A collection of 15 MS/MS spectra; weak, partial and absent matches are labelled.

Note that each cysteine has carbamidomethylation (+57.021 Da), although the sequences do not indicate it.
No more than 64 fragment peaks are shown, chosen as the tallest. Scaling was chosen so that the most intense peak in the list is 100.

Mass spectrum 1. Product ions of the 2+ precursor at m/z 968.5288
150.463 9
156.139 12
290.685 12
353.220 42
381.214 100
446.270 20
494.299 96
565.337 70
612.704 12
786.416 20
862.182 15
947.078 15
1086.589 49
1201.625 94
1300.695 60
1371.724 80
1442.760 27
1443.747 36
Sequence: IN(-nh3)GILAAVDATKQPDLASR [unlikely]
Precursor neutral mass: 1935.043 Da
Labelled peaks: b4 (381.214), b5 (494.299), y11 (1201.625), y13 (1371.724), b6 (565.337), y12 (1300.695), y10 (1086.589), a4 (353.220), y14 (1442.760), y7 (786.416), y4 (446.270)

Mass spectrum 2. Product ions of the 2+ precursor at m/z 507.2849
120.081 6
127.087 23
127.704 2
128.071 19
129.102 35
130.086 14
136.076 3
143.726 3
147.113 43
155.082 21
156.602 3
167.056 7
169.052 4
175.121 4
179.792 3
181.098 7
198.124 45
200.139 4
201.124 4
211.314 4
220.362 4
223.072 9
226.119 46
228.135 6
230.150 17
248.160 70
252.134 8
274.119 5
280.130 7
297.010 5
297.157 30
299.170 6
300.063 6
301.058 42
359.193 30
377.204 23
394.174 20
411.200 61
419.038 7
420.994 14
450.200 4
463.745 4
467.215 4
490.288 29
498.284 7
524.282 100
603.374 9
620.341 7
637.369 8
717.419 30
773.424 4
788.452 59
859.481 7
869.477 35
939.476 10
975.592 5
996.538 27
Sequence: GNAPALLTEK [unlikely]; GNAPALLETK [unlikely]
These differ by one swap of neighbours.
Precursor neutral mass: 1012.555 Da
Labelled peaks for the first candidate: b6 (524.282), b5 (411.200), y1 (147.113), y1-H2O (129.102), y3-H2O (359.193), y4 (490.288), y3 (377.204), b5-NH3 (394.174), y1-NH3 (130.086), y5 (603.374), b7 (637.369), p-H2O 2+ (498.284), b7-NH3 (620.341)

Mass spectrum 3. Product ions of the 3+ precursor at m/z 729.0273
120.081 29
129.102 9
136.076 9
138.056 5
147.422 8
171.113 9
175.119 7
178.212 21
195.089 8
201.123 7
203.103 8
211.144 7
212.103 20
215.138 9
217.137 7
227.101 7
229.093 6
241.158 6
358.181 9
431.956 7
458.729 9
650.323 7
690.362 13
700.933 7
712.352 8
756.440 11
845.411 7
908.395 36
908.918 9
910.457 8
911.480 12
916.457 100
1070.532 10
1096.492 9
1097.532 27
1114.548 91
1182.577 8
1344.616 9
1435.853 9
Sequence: TEPLM(ox)SLGPQPTPEMEAIAR isolated at M+1 [likely]; TEP(ox)LMSLGPQPTPEMEAIAR isolated at M+1 [unlikely]
These differ only in where the modification sits.
Precursor neutral mass: 2184.060 Da (M+1 peak)
Labelled peaks for the first candidate: y8 (916.457), y10 (1114.548), y10-NH3 (1097.532), y6 (690.362), b10 (1070.532), y8 2+ (458.729), int. LG (171.113), int. PLM(ox) (358.181), a2 (203.103), int. SL (201.123), b8 (845.411), int. PL (211.144), int. EP (227.101), y1 (175.119)

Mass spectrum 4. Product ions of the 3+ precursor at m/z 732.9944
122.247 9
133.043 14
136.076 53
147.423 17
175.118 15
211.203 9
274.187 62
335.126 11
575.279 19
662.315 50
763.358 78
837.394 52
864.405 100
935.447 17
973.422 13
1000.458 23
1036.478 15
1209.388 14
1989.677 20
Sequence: LTHPMQEYCTATTSGEDVR isolated at M+1 [confident]
Calculated mass: 2194.9623 Da
Precursor neutral mass: 2195.961 Da (M+1 peak)
Labelled peaks: y8 (864.405), y7 (763.358), y2 (274.187), imm(Y) (136.076), b7 (837.394), y6 (662.315), b8 (1000.458), y5 (575.279), y9 (935.447), y1 (175.118), imm(C(cam)) (133.043)

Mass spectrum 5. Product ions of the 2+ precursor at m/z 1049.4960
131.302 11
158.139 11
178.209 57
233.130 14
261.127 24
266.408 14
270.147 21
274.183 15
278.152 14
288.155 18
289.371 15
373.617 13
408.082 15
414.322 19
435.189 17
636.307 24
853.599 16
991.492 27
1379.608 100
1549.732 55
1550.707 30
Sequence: SSIM(ox)LGLGESDQQVEQTMK isolated at M+1 [probable]
Calculated mass: 2095.9766 Da
Precursor neutral mass: 2096.977 Da (M+1 peak)
Labelled peaks: y12 (1379.608), y14 (1549.732), b10 (991.492), y5 (636.307), y2-NH3 (261.127), b3-H2O (270.147), b3 (288.155), b4 (435.189), y2 (278.152)

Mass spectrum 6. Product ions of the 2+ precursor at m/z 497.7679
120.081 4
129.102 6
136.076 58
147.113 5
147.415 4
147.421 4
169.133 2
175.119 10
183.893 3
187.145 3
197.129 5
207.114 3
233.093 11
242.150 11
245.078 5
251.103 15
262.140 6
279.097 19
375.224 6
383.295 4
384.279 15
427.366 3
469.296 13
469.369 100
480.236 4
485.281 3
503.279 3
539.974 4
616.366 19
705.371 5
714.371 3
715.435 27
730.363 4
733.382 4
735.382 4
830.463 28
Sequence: YDVLQLDK isolated at M+1 [confident]
Calculated mass: 992.5179 Da
Precursor neutral mass: 993.521 Da (M+1 peak)
Labelled peaks: imm(Y) (136.076), y7 (830.463), y6 (715.435), b2 (279.097), y5 (616.366), a2 (251.103), int. LQ (242.150), y2 (262.140), y3 (375.224), y1-H2O (129.102), y1 (147.113), y4 (503.279)

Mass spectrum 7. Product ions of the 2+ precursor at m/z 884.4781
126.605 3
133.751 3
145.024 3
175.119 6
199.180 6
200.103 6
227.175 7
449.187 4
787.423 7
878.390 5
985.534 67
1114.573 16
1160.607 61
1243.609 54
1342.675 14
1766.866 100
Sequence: LLAQVEEPTPITSVDR [probable]
Calculated mass: 1766.9414 Da
Mass error: +0.1 ppm
Precursor neutral mass: 1766.942 Da
Labelled peaks: y9 (985.534), y11 (1243.609), y10 (1114.573), y12 (1342.675), b2 (227.175), y7 (787.423), y1 (175.119), int. AQ (200.103), a2 (199.180)

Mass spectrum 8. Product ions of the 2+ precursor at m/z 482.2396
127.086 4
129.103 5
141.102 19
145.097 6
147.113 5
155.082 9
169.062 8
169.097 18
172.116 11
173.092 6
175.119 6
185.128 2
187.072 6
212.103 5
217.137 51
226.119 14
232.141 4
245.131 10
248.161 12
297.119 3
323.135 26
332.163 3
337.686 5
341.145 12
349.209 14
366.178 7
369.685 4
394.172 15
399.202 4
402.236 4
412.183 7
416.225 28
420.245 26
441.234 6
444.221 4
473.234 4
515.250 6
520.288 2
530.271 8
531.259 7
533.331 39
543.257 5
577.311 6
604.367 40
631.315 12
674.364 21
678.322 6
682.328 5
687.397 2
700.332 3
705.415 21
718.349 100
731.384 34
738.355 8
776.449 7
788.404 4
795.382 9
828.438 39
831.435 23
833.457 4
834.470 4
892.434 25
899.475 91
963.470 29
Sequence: MLSTNPSGR isolated at M+1 [confident]
Calculated mass: 961.4651 Da
Precursor neutral mass: 962.465 Da (M+1 peak)
Labelled peaks: y7 (718.349), a2 (217.137), y4 (416.225), y8 (831.435), y6 (631.315), b2 (245.131), y5 (530.271), y1 (175.119), y4-NH3 (399.202), y2 (232.141), y7-H2O (700.332), b3 (332.163)

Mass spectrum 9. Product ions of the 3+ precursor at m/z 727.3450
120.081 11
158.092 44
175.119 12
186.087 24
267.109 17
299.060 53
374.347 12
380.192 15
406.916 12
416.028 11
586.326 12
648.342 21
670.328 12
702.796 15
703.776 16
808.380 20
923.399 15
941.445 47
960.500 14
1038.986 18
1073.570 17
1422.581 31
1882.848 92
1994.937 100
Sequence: NAINERPLSFDDCVTW(ox)AR [unlikely]
Precursor neutral mass: 2179.013 Da
Labelled peaks: y16 (1994.937), y15 2+ (941.445), a2 (158.092), b2 (186.087), y5 (648.342), y6 (808.380), y7 (923.399), y1 (175.119), imm(F) (120.081)

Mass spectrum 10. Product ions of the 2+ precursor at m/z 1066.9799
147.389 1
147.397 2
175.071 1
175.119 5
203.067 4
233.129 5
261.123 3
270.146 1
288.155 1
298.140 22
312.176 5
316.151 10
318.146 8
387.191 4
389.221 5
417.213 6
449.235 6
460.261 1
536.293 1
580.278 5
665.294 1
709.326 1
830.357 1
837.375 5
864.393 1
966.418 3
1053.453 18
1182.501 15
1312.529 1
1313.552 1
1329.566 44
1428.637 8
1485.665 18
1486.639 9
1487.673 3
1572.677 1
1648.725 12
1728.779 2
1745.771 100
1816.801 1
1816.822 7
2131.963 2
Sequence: DSLAPYGVFESEQEMHHR isolated at M+1 [confident]
Calculated mass: 2130.9429 Da
Precursor neutral mass: 2131.945 Da (M+1 peak)
Labelled peaks: y14 (1745.771), y10 (1329.566), b3-H2O (298.140), y8 (1053.453), y12 (1485.665), y9 (1182.501), y13 (1648.725), b3 (316.151), y11 (1428.637), int. PYG (318.146), y3 (449.235), int. PYGV (417.213), y1 (175.119), y2 (312.176), int. PY-CO (233.129), y6 (837.375), y4 (580.278), b4 (387.191), b2 (203.067), y7 (966.418), int. PY (261.123), p (2131.963), y10 2+ (665.294), y10-NH3 (1312.529), y15 (1816.801), y5 (709.326), a3 (288.155), a2 (175.071), y14-H2O 2+ (864.393)

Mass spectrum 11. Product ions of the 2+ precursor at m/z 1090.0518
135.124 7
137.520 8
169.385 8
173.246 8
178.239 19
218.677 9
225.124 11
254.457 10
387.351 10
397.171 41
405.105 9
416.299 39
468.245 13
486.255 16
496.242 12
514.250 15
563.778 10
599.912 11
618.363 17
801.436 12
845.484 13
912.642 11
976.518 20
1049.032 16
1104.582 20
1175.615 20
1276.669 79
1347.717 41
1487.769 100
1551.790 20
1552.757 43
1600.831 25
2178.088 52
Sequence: ELGDVLGM(ox)ATAQMNISDLRK isolated at M+1 [confident]
Calculated mass: 2177.0820 Da
Precursor neutral mass: 2178.089 Da (M+1 peak)
Labelled peaks: y14-CH4SO (1487.769), y11 (1276.669), p (2178.088), b4-H2O (397.171), y12 (1347.717), y3 (416.299), y9 (1104.582), y10 (1175.615), y8 (976.518), y14 (1551.790), y5 (618.363), a5 (486.255), b5 (514.250), y7 (845.484), b5-H2O (496.242), b2-H2O (225.124)

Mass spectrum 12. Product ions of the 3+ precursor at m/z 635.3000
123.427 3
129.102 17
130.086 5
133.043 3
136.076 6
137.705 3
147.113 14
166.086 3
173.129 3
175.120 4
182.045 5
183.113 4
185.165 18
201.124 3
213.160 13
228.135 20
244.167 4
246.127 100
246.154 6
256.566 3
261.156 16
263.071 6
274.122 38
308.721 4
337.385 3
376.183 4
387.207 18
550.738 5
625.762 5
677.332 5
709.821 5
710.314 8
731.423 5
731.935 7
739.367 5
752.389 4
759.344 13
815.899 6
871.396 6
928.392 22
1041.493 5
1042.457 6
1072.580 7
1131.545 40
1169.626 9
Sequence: CILVGDDPASHTYVN(deam)NK [probable]; CILVGDDPASHTYVNN(deam)K [unlikely]
These differ only in where the modification sits.
Calculated mass: 1902.8782 Da
Mass error: -0.0 ppm
Precursor neutral mass: 1902.878 Da
Labelled peaks for the first candidate: a2 (246.127), y10 (1131.545), b2 (274.122), b3 (387.207), int. LV-CO (185.165), y1-H2O (129.102), y2 (261.156), y1 (147.113), int. LV (213.160), y14 2+ (759.344), y15 2+ (815.899), imm(Y) (136.076), y1-NH3 (130.086), y6 (739.367), y13 2+ (709.821), y3 (376.183), a1 (133.043)

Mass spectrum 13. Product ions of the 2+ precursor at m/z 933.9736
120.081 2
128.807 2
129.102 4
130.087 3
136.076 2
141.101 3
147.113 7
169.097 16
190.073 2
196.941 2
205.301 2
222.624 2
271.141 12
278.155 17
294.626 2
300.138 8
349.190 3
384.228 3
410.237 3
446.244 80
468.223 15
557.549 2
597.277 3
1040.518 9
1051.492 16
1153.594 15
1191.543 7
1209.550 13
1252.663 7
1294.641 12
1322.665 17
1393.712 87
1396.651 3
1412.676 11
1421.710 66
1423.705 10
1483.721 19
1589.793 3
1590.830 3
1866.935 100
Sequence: VGNLACVISDASLVPAMK and a sodium ion in place of a proton (+21.982 Da), position not fixed by the fragments [probable]
Precursor neutral mass: 1865.933 Da
Labelled peaks: a14 (1393.712), y4 (446.244), b14 (1421.710), y14 (1483.721), y2 (278.155), b10 (1051.492), int. PA (169.097), y11 (1153.594), b12 (1209.550), b3 (271.141), y13 (1412.676), y10 (1040.518), int. PAM (300.138), y1 (147.113), b12-H2O (1191.543), y12 (1252.663), a2 (129.102), y3 (349.190), int. PA-CO (141.101), b6-H2O (597.277), b16 (1589.793), b4 (384.228), y1-NH3 (130.087)

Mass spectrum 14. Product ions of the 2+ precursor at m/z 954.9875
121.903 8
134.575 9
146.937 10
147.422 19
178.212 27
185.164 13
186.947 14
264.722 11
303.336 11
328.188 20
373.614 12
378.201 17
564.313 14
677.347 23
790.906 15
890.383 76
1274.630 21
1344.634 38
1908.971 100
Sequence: IVDVHAGGMHTIALDSSGK isolated at M+1 [possible]
Precursor neutral mass: 1907.960 Da (M+1 peak)
Labelled peaks: y14 (1344.634), y7 (677.347), b3 (328.188), y4 (378.201), y16 2+ (790.906), b5 (564.313), a2 (185.164)

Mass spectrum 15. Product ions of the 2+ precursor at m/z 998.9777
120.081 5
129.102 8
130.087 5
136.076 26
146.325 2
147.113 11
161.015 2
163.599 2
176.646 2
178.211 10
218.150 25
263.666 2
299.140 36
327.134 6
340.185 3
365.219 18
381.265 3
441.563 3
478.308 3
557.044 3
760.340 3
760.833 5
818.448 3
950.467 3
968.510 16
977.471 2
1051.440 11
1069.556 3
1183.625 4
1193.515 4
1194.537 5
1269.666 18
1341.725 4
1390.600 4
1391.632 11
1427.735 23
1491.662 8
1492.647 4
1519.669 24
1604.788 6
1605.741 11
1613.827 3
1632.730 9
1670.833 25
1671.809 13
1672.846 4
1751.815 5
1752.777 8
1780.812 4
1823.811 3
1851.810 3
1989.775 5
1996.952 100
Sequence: YYGGESASITPLEELFAK and a sodium ion in place of a proton (+21.982 Da), position not fixed by the fragments [probable]
Precursor neutral mass: 1995.941 Da
Labelled peaks: p (1996.952), a2 (299.140), imm(Y) (136.076), y16 (1670.833), y2 (218.150), b14 (1519.669), y13 (1427.735), y3 (365.219), y11 (1269.666), y8 (968.510), y1 (147.113), b15 (1632.730), y1-H2O (129.102), a14 (1491.662), b2 (327.134), imm(F) (120.081), y1-NH3 (130.087), b13 (1390.600), y9 (1069.556), y15 (1613.827), y4 (478.308)

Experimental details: Species listed for the study: Spodoptera frugiperda and Trichoplusia ni. Protein digestion was performed with trypsin. Fragment m/z values are singly charged equivalents where a charge could be assigned, and as recorded otherwise.